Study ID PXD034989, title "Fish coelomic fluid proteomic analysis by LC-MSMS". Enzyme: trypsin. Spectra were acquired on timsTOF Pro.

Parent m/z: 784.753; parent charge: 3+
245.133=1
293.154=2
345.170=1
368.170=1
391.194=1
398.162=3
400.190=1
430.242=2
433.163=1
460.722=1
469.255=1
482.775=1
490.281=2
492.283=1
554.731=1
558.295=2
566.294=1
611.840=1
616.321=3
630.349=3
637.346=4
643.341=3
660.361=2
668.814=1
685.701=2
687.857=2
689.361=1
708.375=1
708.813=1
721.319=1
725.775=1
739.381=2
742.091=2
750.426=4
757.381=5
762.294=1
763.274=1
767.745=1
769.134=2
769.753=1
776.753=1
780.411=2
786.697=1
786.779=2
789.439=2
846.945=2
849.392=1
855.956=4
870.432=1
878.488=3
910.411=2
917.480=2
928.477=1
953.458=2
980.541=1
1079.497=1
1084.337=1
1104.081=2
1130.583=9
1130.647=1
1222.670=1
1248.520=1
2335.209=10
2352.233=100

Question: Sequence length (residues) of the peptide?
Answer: Its length is 20 residues.

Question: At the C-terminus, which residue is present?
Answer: Lysine, symbol K.

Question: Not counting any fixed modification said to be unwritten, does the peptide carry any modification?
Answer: No.

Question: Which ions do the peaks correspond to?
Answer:
m/z 245.133: y4^2
m/z 643.341: y6
m/z 757.381: y7
m/z 460.722: y8^2
m/z 1130.583: y10
m/z 490.281: b4
m/z 637.346: b5
m/z 750.426: b6
m/z 878.488: b7
m/z 1222.670: b10
m/z 611.840: b10^2
m/z 660.361: b11^2
m/z 739.381: y7-H2O
m/z 708.375: b12-NH3^2
m/z 789.439: b13-H2O^2
m/z 846.945: b14-NH3^2
m/z 2352.233: prec

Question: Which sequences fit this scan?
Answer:
1. RGYIFIQTDKPIYNPGENVK	99%

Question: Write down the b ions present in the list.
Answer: b4, b5, b6, b7, b10 and b11.

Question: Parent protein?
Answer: Complement C4 (c4, A0A6P6LD37, Carassius auratus), residues 132 to 151 (not unique: other genes encoding it, 8).

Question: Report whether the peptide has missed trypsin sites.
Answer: 1: after R1.

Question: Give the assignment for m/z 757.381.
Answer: At m/z 757.381 the ion is y7, which denotes the last 7 residues (NPGENVK), charge 1+.